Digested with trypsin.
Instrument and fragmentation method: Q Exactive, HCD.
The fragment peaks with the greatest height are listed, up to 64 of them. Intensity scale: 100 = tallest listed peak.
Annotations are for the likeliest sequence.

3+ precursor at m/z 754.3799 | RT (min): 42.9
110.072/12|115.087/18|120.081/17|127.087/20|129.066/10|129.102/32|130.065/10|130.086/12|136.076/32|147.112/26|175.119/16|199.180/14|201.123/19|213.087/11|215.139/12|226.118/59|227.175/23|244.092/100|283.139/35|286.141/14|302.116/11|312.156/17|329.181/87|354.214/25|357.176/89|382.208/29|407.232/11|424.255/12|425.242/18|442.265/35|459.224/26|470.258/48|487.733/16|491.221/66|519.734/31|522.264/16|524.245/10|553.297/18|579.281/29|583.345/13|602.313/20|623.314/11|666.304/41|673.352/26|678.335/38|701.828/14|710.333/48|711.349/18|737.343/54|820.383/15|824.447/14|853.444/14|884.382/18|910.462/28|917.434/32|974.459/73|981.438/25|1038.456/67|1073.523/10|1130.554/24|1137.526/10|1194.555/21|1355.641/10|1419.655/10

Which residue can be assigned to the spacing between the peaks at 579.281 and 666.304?
Here the gap is 87.023, a match for serine (S) with its residue mass of 87.032.

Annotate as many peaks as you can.
147.112 [y1 +K], 407.232 [y3 +M[Oxidation]L], 522.264 [y4 +D], 579.281 [y5 +G], 666.304 [y6 +S], 884.382 [y8 +MS], 981.438 [y9 +P], 491.221 [y9^2+], 1038.456 [y10 +G], 519.734 [y10^2+], 1137.526 [y11 +V], 1194.555 [y12 +G], 1419.655 [y14 +PQ], 710.333 [y14^2+], 673.352 [y20^3+], 129.066 [b2 +AG], 244.092 [b3 +D], 357.176 [b4 +I], 470.258 [b5 +I], 583.345 [b6 +L], 129.102 [y1-H2O], 130.086 [y1-NH3], 602.313 [y6-CH4SO], 820.383 [y8-CH4SO], 917.434 [y9-CH4SO], 459.224 [y9-CH4SO^2+], 974.459 [y10-CH4SO], 487.733 [y10-CH4SO^2+], 1073.523 [y11-CH4SO], 1130.554 [y12-CH4SO], 678.335 [y14-CH4SO^2+], 701.828 [y14-NH3^2+], 824.447 [b9-H2O], 329.181 [a4], 442.265 [a5], 199.180 [II-CO internal], 215.139 [LT internal], 226.118 [PQ internal], 227.175 [II internal], 283.139 [PQG internal], 286.141 [GDI internal], 382.208 [PQGV internal]

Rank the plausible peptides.
AGDIILTGTPQGVGPMSSGDM[Oxidation]LK [0.99]